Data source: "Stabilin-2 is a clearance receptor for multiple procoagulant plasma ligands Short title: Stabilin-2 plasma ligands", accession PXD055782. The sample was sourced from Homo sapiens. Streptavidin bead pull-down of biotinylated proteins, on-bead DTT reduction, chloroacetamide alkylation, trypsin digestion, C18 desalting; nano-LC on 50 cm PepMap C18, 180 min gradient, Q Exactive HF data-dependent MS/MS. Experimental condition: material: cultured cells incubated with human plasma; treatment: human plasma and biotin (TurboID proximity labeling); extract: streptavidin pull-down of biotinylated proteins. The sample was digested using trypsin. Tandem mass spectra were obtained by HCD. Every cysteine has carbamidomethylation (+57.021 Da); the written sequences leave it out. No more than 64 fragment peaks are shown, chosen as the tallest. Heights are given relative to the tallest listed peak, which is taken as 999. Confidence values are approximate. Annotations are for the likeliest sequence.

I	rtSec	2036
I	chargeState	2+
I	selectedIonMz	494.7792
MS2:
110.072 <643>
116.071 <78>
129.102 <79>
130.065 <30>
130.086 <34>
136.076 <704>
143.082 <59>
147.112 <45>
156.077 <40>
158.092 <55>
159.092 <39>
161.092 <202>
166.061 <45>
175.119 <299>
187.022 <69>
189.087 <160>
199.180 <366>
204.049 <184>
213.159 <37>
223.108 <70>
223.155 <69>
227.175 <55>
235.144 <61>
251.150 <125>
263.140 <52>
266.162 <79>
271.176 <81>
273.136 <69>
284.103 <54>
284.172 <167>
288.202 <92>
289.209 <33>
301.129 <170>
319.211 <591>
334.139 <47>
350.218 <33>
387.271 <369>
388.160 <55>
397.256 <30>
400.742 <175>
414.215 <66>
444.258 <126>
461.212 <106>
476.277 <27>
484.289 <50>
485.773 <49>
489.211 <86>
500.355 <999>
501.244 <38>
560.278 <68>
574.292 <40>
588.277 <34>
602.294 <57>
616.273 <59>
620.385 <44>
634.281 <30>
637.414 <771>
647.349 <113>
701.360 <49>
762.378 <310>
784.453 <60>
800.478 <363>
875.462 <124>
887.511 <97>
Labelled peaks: imm H = 110.07, imm Y = 136.08, y1-NH3+ = 158.09, a2+ = 161.09, y1+ = 175.12, b2+ = 189.09, internal-LV = 213.16, internal-HL-CO = 223.16, internal-HL = 251.15, y2-NH3+ = 271.18, internal-YH-CO = 273.14, y2+ = 288.20, internal-YH = 301.13, y5++ = 319.21, b3-H2O+ = 334.14, internal-HLV = 350.22, y3+ = 387.27, internal-SYH = 388.16, y6++ = 400.74, internal-YHL = 414.22, y7++ = 444.26, a4+ = 461.21, parent-H2O++ = 485.77, b4+ = 489.21, y4+ = 500.36, internal-SYHL = 501.24, b5+ = 602.29, y5-NH3+ = 620.39, y5+ = 637.41, b6+ = 701.36, y6+ = 800.48, y7+ = 887.51
First choice: TSYHLVLR
Estimated confidence: 90%
Molecular formula: C45H73N13O12 | Monoisotopic mass: 987.5502 Da | Intensity explained: 73% | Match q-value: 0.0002 | Source protein: Leukemia inhibitory factor receptor (LIFR, P42702) | Protein positions: 805-812 | Species: Homo sapiens | Neutral mass: 987.544 Da | Residues the ladder does not order: none